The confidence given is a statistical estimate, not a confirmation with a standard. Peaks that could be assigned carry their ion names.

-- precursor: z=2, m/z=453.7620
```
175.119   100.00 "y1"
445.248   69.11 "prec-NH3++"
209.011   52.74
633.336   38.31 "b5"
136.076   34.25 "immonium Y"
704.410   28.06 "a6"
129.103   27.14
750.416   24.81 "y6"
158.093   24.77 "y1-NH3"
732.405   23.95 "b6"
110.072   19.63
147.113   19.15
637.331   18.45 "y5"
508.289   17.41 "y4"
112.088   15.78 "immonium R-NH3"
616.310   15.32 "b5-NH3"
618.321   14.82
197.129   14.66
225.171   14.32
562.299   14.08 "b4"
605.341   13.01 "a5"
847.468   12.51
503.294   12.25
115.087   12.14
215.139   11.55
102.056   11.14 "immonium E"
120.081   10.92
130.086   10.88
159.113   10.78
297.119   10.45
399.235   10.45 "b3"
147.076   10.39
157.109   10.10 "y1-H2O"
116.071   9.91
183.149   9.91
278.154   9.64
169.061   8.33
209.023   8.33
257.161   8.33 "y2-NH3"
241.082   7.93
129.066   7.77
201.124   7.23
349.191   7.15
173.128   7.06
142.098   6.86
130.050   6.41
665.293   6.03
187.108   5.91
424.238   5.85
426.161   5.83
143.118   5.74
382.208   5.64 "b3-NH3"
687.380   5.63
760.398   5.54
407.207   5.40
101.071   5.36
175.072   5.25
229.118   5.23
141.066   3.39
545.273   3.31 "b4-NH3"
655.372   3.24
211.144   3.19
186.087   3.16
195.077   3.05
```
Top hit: RLEYAVR
Est. probability: 99%
Monoisotopic mass: 905.5083 Da; Error: +1.3 ppm; Share of listed intensity explained: 53%; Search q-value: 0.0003; Precursor neutral mass: 905.509 Da

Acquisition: This sample is of Macrostomum lignano origin. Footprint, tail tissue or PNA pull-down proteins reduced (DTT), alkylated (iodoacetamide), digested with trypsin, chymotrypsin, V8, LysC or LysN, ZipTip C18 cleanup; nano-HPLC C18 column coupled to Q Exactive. Conditions of this sample: strain: DV1; material: tail tissue; extract: deglycosylated. Protein digestion was performed with trypsin. Instrument: Q Exactive (fragmentation by HCD).